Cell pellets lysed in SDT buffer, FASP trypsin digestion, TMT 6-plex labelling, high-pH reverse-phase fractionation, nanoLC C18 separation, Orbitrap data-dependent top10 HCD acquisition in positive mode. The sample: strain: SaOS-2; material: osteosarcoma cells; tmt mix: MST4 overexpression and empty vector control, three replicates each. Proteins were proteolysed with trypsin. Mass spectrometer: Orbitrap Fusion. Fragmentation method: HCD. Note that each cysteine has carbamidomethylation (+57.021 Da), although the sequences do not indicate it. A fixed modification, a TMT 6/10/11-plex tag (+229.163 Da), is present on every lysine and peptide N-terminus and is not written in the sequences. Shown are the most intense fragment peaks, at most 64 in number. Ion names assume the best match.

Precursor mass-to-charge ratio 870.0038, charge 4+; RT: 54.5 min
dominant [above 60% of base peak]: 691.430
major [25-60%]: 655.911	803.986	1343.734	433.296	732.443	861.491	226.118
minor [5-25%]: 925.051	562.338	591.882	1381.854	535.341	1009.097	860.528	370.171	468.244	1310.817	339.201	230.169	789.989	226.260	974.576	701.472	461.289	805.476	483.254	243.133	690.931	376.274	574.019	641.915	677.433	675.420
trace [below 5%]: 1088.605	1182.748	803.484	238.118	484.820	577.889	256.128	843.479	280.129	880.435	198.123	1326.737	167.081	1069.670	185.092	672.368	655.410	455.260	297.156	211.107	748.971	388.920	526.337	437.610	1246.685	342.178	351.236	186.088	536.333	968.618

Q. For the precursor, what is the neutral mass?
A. The expression (m/z − 1.00728) × 4 evaluates to 3475.986 Da.

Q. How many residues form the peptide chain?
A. Residues: 28.

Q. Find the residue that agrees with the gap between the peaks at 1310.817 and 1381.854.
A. Subtraction gives 71.037, which matches the residue mass of alanine (A) (71.037).

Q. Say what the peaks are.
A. 376.274: y1+; 433.296: y2+; 562.338: y3+; 675.420: y4+; 732.443: y5+; 861.491: y6+; 974.576: y7+; 1088.605: y8+; 1246.685: y10+; 1343.734: y11+; 672.368: y11++; 701.472: b3+; 351.236: b3++; 968.618: b6+; 484.820: b6++; 1069.670: b7+; 535.341: b7++; 1182.748: b8+; 591.882: b8++; 1310.817: b9+; 655.911: b9++; 1381.854: b10+; 691.430: b10++; 803.986: b12++; 860.528: b13++; 925.051: b14++; 843.479: y6-H2O+; 526.337: b7-H2O++; 1009.097: b16-H2O++; 167.081: int(PS-H2O); 185.092: int(PS); 186.088: int(AN); 198.123: int(PQ-CO); 226.118: int(PQ); 238.118: int(PSA-H2O); 243.133: int(LE); 256.128: int(PSA); 297.156: int(QAP); 339.201: int(PQL); 370.171: int(PSAN); 468.244: int(PQLE); 483.254: int(PSANI); 230.169: intact tag

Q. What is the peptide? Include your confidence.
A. GGKPGLTIQAPQLEVSVPSANIEGLEGK (almost certain, 99%)

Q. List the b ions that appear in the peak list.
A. b3, b6, b7, b8, b9, b10, b12, b13 and b14.